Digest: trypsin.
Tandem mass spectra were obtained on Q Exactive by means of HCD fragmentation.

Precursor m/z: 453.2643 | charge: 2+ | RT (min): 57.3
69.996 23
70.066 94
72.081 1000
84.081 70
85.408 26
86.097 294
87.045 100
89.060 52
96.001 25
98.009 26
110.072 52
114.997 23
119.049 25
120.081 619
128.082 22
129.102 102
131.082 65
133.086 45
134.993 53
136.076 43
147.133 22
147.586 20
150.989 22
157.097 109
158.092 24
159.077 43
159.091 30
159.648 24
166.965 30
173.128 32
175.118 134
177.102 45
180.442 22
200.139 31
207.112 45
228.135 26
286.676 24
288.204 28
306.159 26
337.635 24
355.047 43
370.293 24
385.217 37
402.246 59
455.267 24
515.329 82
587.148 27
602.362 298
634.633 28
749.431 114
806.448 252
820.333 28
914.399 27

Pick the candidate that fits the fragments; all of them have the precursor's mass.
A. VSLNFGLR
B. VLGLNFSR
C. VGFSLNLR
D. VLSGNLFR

C, which is VGFSLNLR.

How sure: confident, 99%
Interpreted peaks: immonium V = 72.081 | immonium L/I = 86.097 | immonium F = 120.081 | a2 = 129.102 | b2 = 157.097 | y1-NH3 = 158.092 | y1 = 175.118 | internal LN-CO = 200.139 | internal LN = 228.135 | y2 = 288.204 | y3-NH3 = 385.217 | y3 = 402.246 | y4 = 515.329 | y5 = 602.362 | y6 = 749.431 | y7 = 806.448